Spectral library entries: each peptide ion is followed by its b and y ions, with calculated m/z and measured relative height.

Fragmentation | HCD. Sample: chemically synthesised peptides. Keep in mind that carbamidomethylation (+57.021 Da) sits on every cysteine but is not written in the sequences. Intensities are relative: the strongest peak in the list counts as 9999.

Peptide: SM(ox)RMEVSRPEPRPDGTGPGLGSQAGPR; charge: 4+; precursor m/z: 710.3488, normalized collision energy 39
1) 175.119; 2176 "y1"
2) 272.172; 578 "y2"
3) 329.193; 1894 "y3"
4) 400.230; 2690 "y4"
5) 470.254; 3073 "y10++"
6) 497.234; 943 "b8++"
7) 508.262; 392 "y16+++"
8) 528.289; 1132 "y5"
9) 562.268; 1914 "b14+++"
10) 610.282; 1129 "b10++"
11) 615.321; 2444 "y6"
12) 635.313; 835 "y14++"
13) 672.342; 9999 "y7"
14) 683.839; 4702 "y15++"
15) 730.045; 1778 "y22+++"
16) 773.060; 849 "y23+++"
17) 785.426; 2325 "y8"
18) 810.416; 9413 "y17++"
19) 816.740; 2802 "y24+++"
20) 842.448; 4228 "y9"
21) 888.759; 997 "b26+++"
22) 923.464; 3723 "y19++"
23) 939.501; 2136 "y10"
24) 1154.591; 5156 "y13"
25) 1366.671; 859 "y15"

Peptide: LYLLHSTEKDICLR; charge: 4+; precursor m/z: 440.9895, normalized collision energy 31
1) 175.119; 8315 "y1"
2) 277.155; 4582 "b2"
3) 288.203; 1297 "y2"
4) 402.723; 2063 "y6++"
5) 420.212; 9999 "y10+++"
6) 448.234; 6640 "y3"
7) 457.906; 4614 "y11+++"
8) 495.601; 5854 "y12+++"
9) 549.956; 6323 "y13+++"
10) 561.285; 6752 "y9++"
11) 629.814; 9262 "y10++"
12) 676.345; 5766 "y5"
13) 686.356; 9286 "y11++"
14) 742.898; 2196 "y12++"
15) 1034.530; 1428 "y8"
16) 1121.562; 1334 "y9"

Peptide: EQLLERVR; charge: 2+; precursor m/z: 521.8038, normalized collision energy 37
1) 175.119; 9999 "y1"
2) 258.108; 9169 "b2"
3) 274.187; 2697 "y2"
4) 280.169; 354 "y4++"
5) 336.711; 1200 "y5++"
6) 371.193; 2246 "b3"
7) 393.253; 2683 "y6++"
8) 430.288; 2409 "y3"
9) 457.283; 8993 "y7++"
10) 484.277; 334 "b4"
11) 559.331; 1896 "y4"
12) 672.415; 2903 "y5"
13) 769.420; 3171 "b6"
14) 785.499; 2741 "y6"
15) 868.489; 1115 "b7"
16) 913.558; 103 "y7"

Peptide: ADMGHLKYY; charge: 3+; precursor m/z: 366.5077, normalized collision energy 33
1) 182.081; 9999 "y1"
2) 187.071; 1758 "b2"
3) 345.145; 4238 "y2"
4) 362.195; 3049 "y5++"
5) 390.706; 2856 "y6++"
6) 456.226; 1015 "y7++"
7) 473.239; 3405 "y3"
8) 513.739; 470 "y8++"
9) 586.324; 1788 "y4"
10) 723.382; 502 "y5"
11) 780.404; 953 "y6"

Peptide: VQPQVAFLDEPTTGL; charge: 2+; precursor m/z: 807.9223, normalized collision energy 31
1) 132.102; 798 "y1"
2) 189.123; 1321 "y2"
3) 228.134; 3454 "b2"
4) 290.171; 2697 "y3"
5) 325.187; 5444 "b3"
6) 391.219; 431 "y4"
7) 453.246; 938 "b4"
8) 488.271; 9999 "y5"
9) 552.314; 1273 "b5"
10) 617.314; 811 "y6"
11) 623.351; 1390 "b6"
12) 732.341; 241 "y7"
13) 770.420; 1382 "b7"
14) 845.425; 889 "y8"
15) 883.504; 672 "b8"
16) 992.494; 450 "y9"
17) 998.531; 362 "b9"
18) 1063.531; 163 "y10"
19) 1127.573; 915 "b10"

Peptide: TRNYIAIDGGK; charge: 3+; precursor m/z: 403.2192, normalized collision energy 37
1) 147.113; 5444 "y1"
2) 204.134; 3120 "y2"
3) 245.137; 523 "y5++"
4) 258.156; 2090 "b2"
5) 261.156; 9711 "y3"
6) 372.199; 8808 "b3"
7) 376.183; 6982 "y4"
8) 489.267; 2209 "y5"
9) 535.262; 9999 "b4"
10) 560.304; 4836 "y6"
11) 648.346; 1804 "b5"
12) 719.383; 939 "b6"

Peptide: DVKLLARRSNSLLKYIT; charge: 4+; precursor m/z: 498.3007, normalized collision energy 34
1) 120.066; 9999 "y1"
2) 215.103; 2575 "b2"
3) 233.150; 5346 "y2"
4) 318.207; 142 "b8+++"
5) 343.198; 139 "b3"
6) 347.217; 168 "b9+++"
7) 375.742; 72 "y6++"
8) 385.232; 155 "b10+++"
9) 396.213; 118 "y3"
10) 414.242; 812 "b11+++"
11) 419.258; 109 "y7++"
12) 451.937; 1141 "b12+++"
13) 456.282; 457 "b4"
14) 474.612; 89 "y12+++"
15) 476.806; 113 "b8++"
16) 489.632; 978 "b13+++"
17) 512.307; 433 "y13+++"
18) 524.308; 292 "y4"
19) 532.330; 3701 "b14+++"
20) 550.002; 3991 "y14+++"
21) 586.684; 7636 "b15+++"
22) 592.700; 9843 "y15+++"
23) 620.860; 629 "b11++"
24) 624.379; 509 "b16+++"
25) 625.723; 528 "y16+++"
26) 637.392; 342 "y5"
27) 677.402; 2469 "b12++"
28) 733.944; 6279 "b13++"
29) 750.476; 125 "y6"
30) 797.991; 7607 "b14++"
31) 879.523; 626 "b15++"

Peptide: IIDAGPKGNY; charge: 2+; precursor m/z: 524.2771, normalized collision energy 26
1) 182.081; 544 "y1"
2) 227.175; 2654 "b2"
3) 296.124; 40 "y2"
4) 342.202; 1138 "b3"
5) 411.193; 48 "y8++"
6) 413.239; 280 "b4"
7) 433.740; 70 "b9++"
8) 467.735; 242 "y9++"
9) 470.261; 123 "b5"
10) 481.241; 63 "y4"
11) 578.293; 904 "y5"
12) 635.315; 1896 "y6"
13) 695.409; 27 "b7"
14) 706.352; 1712 "y7"
15) 752.430; 97 "b8"
16) 821.379; 9999 "y8"
17) 866.473; 693 "b9"
18) 934.463; 1179 "y9"